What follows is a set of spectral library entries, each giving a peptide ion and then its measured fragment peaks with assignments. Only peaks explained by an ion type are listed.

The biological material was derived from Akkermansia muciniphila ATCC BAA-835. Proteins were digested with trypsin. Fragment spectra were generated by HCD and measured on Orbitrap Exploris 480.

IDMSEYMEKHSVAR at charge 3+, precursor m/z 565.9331
102.055		3 "E immonium",
104.053		24 "M immonium",
110.071		8 "H immonium",
136.075		11 "Y immonium",
171.113		4 "internal VA",
175.119		16 "y1",
191.085		3 "internal MS-CO",
201.123		29 "a2",
217.082		7 "internal SE",
219.080		14 "internal MS",
229.118		35 "b2",
246.156		6 "y2",
247.076		7 "internal DM",
285.160		3 "y5^2+",
316.094		5 "internal DMS-H2O",
330.112		5 "internal MSE-H2O",
334.106		5 "internal DMS",
345.224		5 "y3",
348.122		6 "internal MSE",
380.144		9 "internal SEY",
413.728		3 "y7^2+",
424.154		4 "internal EYM",
432.257		24 "y4",
463.149		4 "internal DMSE",
479.250		13 "y8^2+",
511.184		6 "internal MSEY",
560.782		36 "y9^2+",
569.315		48 "y5",
616.293		9 "y10-H2O^2+",
625.302		18 "y10^2+",
659.811		6 "y11-H2O^2+",
668.819		78 "y11^2+",
697.409		28 "y6",
725.333		8 "y12-H2O^2+",
734.339		74 "y12^2+",
782.848		11 "y13-H2O^2+",
783.348		13 "y13-H2O^2+ 13C",
791.853		100 "y13^2+",
826.453		30 "y7",
957.494		29 "y8",
1120.555		20 "y9",
1249.597		6 "y10",
1336.631		7 "y11"
Assignment confidence: 99%

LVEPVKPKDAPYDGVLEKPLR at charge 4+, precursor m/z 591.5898
102.055		5 "E immonium",
136.075		4 "Y immonium",
169.133		9 "internal PV-CO",
175.119		8 "y1",
185.165		100 "a2",
197.128		8 "internal PV",
201.123		8 "internal VE-CO",
213.160		44 "b2",
228.170		7 "internal VK",
229.118		8 "internal VE",
325.224		7 "internal PVK",
342.202		6 "b3",
378.243		14 "y6^2+",
385.256		19 "y3",
412.218		7 "internal PKDA",
429.574		5 "y11^3+",
429.908		6 "y11^3+ 13C",
456.287		17 "y8^2+",
506.292		7 "y18^4+",
506.541		6 "y18^4+ 13C",
513.351		19 "y4",
513.801		6 "y9^2+",
534.299		14 "y14^3+",
566.649		4 "y15^3+",
595.331		5 "y10^2+",
609.346		11 "y16^3+",
642.392		29 "y5",
643.858		20 "y11^2+",
674.718		73 "y18^3+",
679.378		9 "y12^2+",
717.732		33 "y19^3+",
736.891		6 "y13^2+",
750.752		15 "y20^3+",
755.481		33 "y6",
849.467		51 "y15^2+",
854.551		4 "y7",
911.569		17 "y8",
913.516		10 "y16^2+",
963.051		4 "y17^2+",
1011.574		6 "y18^2+",
1026.595		12 "y9",
1189.658		5 "y10",
1286.703		7 "y11"
Assignment confidence: 99%

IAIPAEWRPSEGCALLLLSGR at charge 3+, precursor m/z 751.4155
141.102		2 "internal PA-CO",
157.133		7 "a2",
159.091		2 "W immonium",
169.097		2 "internal PA",
175.119		2 "y1",
185.128		24 "b2",
298.141		1 "internal PAE",
298.212		3 "b3",
319.172		2 "y3",
432.257		8 "y4",
545.340		9 "y5",
640.319		2 "internal PAEWR",
652.343		7 "y18^3+",
658.427		7 "y6",
690.037		2 "y19^3+",
705.845		4 "b13^2+",
736.402		1 "y14^2+",
829.446		10 "y15^2+",
893.970		6 "y16^2+",
929.487		9 "y17^2+",
929.990		13 "y17^2+ 13C",
969.004		2 "y18-H2O^2+",
969.498		3 "y18-NH3^2+",
978.012		100 "y18^2+",
1002.569		1 "y10",
1315.701		3 "y13"
Assignment confidence: 99%